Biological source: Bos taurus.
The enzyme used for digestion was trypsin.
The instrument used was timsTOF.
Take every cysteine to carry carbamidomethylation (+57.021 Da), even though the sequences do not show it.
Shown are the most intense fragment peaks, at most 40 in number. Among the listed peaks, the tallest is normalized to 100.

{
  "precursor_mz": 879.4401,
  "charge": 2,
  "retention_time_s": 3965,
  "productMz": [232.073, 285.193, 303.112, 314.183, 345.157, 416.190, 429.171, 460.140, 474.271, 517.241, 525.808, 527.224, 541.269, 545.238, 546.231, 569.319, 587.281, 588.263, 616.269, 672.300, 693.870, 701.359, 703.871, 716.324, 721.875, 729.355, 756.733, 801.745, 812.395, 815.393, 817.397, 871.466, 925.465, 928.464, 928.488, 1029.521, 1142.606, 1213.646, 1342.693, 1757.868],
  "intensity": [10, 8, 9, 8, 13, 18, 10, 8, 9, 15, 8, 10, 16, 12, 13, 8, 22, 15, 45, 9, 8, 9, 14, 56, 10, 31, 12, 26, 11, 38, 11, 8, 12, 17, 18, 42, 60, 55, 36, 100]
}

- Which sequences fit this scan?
  ACLAEAITLVESTHSR, 0.99

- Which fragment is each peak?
  - 232.07: b2
- 345.16: b3
- 416.19: b4
- 517.24: a5
- 527.22: b5-H2O
- 545.24: b5
- 587.28: y5
- 616.27: b6
- 701.36: a7
- 716.32: y6
- 729.36: b7
- 812.40: b8-H2O
- 815.39: y7
- 925.47: b9-H2O
- 928.49: y8
- 1029.52: y9
- 1142.61: y10
- 1213.65: y11
- 1342.69: y12
- 1757.87: parent

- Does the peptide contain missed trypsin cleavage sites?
  No missed sites.

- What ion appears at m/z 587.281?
  The peak at m/z 587.281 belongs to y5, i.e. the last 5 residues (STHSR), charge 1+.

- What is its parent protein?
  MMAA protein (MMAA, A6QQI8), residues 101 to 116.